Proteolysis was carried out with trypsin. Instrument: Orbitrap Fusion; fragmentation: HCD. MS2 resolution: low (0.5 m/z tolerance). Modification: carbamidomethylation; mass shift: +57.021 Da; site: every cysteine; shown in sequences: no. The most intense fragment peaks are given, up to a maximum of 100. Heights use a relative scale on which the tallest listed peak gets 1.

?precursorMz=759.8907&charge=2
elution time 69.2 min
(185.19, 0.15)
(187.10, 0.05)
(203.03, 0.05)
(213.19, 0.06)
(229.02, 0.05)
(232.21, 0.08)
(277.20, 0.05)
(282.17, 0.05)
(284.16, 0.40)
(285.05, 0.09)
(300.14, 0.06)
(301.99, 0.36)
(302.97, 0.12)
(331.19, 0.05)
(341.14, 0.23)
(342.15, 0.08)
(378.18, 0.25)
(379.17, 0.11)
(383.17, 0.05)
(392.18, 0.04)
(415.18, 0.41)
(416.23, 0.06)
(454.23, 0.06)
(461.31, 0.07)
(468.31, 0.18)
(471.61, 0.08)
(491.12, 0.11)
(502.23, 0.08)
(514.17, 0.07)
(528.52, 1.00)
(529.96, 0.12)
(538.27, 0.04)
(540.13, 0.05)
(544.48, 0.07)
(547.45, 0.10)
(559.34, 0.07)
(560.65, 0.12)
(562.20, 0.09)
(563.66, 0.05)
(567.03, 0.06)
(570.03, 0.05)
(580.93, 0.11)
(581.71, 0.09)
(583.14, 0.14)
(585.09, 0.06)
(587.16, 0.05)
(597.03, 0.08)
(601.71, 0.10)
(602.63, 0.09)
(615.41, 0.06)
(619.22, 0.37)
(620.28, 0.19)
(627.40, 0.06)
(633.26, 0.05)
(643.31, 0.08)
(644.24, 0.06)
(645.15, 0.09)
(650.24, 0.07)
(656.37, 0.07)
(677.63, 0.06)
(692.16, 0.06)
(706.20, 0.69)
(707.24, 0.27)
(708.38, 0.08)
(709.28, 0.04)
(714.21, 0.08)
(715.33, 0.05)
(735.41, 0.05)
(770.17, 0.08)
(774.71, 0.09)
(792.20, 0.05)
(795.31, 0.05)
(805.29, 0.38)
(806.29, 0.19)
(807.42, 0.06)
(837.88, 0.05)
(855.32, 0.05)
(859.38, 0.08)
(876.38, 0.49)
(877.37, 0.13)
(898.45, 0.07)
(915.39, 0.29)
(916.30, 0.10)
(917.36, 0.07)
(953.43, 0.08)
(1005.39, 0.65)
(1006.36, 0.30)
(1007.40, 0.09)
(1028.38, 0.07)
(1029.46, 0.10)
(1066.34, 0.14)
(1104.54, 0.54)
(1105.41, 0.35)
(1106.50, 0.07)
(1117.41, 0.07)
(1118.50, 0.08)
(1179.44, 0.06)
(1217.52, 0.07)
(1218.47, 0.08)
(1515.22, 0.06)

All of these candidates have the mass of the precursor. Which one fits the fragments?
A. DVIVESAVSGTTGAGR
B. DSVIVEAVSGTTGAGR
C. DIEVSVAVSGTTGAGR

B - DSVIVEAVSGTTGAGR.

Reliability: very strong
Assignments: 232.21 y2+ | 562.20 y6+ | 619.22 y7+ | 706.20 y8+ | 805.29 y9+ | 876.38 y10+ | 1005.39 y11+ | 1104.54 y12+ | 1217.52 y13+ | 203.03 b2+ | 301.99 b3+ | 415.18 b4+ | 514.17 b5+ | 643.31 b6+ | 714.21 b7+ | 859.38 y10-NH3+ | 284.16 b3-H2O+ | 795.31 b8-H2O+ | 416.23 b4+ iso1 | 620.28 y7+ iso1 | 707.24 y8+ iso1 | 715.33 b7+ iso1 | 806.29 y9+ iso1 | 877.37 y10+ iso1 | 1006.36 y11+ iso1 | 1105.41 y12+ iso1